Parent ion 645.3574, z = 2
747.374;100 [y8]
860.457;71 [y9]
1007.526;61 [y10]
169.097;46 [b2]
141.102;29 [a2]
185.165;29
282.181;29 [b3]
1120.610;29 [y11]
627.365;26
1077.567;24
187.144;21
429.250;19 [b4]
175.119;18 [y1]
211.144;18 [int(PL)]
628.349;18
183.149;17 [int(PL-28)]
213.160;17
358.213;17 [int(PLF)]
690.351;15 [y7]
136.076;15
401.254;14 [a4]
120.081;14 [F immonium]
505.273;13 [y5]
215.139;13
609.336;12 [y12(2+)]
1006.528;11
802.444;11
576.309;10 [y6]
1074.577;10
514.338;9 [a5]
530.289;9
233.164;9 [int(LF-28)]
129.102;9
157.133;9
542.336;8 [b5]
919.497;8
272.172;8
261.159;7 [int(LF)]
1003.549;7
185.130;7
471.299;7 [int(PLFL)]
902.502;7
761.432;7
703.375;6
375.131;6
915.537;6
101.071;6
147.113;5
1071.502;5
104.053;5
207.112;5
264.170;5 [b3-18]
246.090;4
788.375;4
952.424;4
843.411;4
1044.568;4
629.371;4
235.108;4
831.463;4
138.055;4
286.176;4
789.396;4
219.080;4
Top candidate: APLFLGNAGTATR isolated at M+1, probability 90%
Mods: none | Calculated mass: 1287.6935 Da | Matched intensity: 62% | Cleavages seen: 9 of 12 | Residues the ladder does not order: G9-T12
Probably mixed in: LVASGTGYGLVPR, 2+, precursor 645.36. Ions: b2 213.160 | y2 272.172 | y7 761.432 | y9 919.497 | y10 1006.528 | y11 1077.567

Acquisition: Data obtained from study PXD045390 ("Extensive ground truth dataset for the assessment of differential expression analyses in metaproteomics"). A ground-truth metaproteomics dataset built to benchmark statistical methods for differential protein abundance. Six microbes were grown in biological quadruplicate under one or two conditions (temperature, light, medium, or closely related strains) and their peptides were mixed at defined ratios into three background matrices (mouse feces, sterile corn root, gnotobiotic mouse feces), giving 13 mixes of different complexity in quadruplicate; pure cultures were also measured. Enzyme: trypsin. Spectra were recorded on Orbitrap Exploris 480 using HCD fragmentation.